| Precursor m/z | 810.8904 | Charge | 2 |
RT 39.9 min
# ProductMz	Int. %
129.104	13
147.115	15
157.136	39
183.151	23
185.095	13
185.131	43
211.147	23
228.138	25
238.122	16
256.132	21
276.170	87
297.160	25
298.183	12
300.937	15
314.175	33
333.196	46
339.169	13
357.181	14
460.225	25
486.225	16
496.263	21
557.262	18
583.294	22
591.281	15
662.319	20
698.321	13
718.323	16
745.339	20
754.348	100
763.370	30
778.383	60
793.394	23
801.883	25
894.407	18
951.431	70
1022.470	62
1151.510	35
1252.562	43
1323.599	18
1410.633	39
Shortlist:
1. IPSATEAGMTAAEDTR | secure
PTMs: none; Elemental formula: C65H109N19O27S; Calculated mass: 1619.7461 Da; Matched intensity: 62%; Backbone bonds with an ion: 12 of 15; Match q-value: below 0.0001; Stretches of unproven order: A12-D14, T15-R16
Marked peaks: 183.15 is a2, 185.10 is int. PS, 211.15 is b2, 238.12 is int. PSA-H2O, 256.13 is int. PSA, 276.17 is y2, 298.18 is b3, 357.18 is int. PSAT, 486.23 is int. PSATE, 557.26 is int. PSATEA, 591.28 is y5, 662.32 is y6, 745.34 is y15-H2O++, 754.35 is y15++, 763.37 is y7, 801.88 is prec-H2O++, 894.41 is y8, 951.43 is y9, 1022.47 is y10, 1151.51 is y11, 1252.56 is y12, 1323.60 is y13, 1410.63 is y14

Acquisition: The digestion used trypsin. The measurements used Q Exactive HF-X as the mass spectrometer and HCD for fragmentation.